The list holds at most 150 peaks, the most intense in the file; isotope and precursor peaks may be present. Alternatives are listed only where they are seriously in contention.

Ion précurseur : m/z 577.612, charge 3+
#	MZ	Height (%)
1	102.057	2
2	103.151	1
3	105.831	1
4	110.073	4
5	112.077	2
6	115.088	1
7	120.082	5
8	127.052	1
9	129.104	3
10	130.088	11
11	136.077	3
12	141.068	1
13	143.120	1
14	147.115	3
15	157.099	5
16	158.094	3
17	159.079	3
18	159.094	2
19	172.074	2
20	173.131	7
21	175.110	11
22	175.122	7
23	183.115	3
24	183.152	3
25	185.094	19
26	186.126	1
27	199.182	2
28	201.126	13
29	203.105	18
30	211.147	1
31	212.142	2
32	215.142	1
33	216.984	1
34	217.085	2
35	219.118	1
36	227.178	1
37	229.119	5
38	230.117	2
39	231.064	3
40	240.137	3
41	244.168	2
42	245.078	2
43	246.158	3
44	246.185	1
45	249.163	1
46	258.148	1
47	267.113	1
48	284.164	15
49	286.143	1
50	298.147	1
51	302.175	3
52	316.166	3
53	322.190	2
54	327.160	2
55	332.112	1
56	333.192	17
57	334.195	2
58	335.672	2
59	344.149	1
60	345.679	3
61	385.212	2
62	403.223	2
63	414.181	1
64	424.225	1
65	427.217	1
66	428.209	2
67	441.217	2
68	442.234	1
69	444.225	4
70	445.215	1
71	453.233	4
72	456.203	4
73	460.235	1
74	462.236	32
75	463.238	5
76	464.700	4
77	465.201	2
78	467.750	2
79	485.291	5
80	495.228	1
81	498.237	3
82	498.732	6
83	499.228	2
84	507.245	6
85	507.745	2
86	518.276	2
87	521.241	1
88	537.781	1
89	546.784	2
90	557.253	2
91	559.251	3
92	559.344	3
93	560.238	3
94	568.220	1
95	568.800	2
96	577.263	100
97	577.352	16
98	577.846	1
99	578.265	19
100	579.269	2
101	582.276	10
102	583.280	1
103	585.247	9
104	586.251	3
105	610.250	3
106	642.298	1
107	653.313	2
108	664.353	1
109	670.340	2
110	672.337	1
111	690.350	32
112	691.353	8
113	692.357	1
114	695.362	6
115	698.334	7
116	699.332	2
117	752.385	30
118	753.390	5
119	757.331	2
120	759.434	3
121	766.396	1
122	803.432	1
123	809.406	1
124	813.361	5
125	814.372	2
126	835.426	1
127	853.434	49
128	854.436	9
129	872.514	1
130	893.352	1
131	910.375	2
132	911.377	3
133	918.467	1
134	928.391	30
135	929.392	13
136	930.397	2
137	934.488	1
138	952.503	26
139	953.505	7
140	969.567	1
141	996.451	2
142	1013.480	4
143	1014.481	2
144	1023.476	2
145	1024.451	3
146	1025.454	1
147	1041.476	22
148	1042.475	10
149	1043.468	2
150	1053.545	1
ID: GNFHEIDDLLDESAR
Match confidence: confident
Calculated monoisotopic mass: 1729.7907 Da | Bonds covered: 11 of 14 | Order taken from the database: G1-N2, F3-H4, L10-D11
Peak identities:
- 102.057: immonium E
- 110.073: immonium H
- 120.082: immonium F
- 158.094: y1-NH3
- 172.074: b2
- 175.122: y1
- 246.158: y2
- 316.166: y3-NH3
- 332.112: int DES
- 333.192: y3
- 334.195: y3 M+1
- 344.149: int IDD
- 345.679: y6(2+)
- 414.181: int FHE
- 428.209: a4
- 444.225: y4-H2O
- 456.203: b4
- 462.236: y4
- 463.238: y4 M+1
- 464.700: b8(2+)
- 465.201: b8(2+) M+1
- 495.228: int HEID
- 521.241: b9(2+)
- 557.253: a5
- 559.251: y5-H2O
- 560.238: y5-NH3
- 568.220: b5-NH3
- 585.247: b5
- 586.251: b5 M+1
- 670.340: a6
- 672.337: y6-H2O
- 690.350: y6
- 691.353: y6 M+1
- 692.357: y6 M+2
- 698.334: b6
- 699.332: b6 M+1
- 803.432: y7
- 813.361: b7
- 910.375: b8-H2O
- 918.467: y8
- 928.391: b8
- 929.392: b8 M+1
- 930.397: b8 M+2
- 1013.480: a9
- 1014.481: a9 M+1
- 1024.451: b9-NH3
- 1025.454: b9-NH3 M+1
- 1041.476: b9
- 1042.475: b9 M+1

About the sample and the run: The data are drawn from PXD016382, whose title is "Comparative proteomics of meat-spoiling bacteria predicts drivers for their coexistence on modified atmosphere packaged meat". The sample: material: bacterial cells; medium: meat simulation medium; time: exponential growth phase. Peptides were produced with trypsin as the protease. Fragmentation: HCD; instrument: Q Exactive HF-X.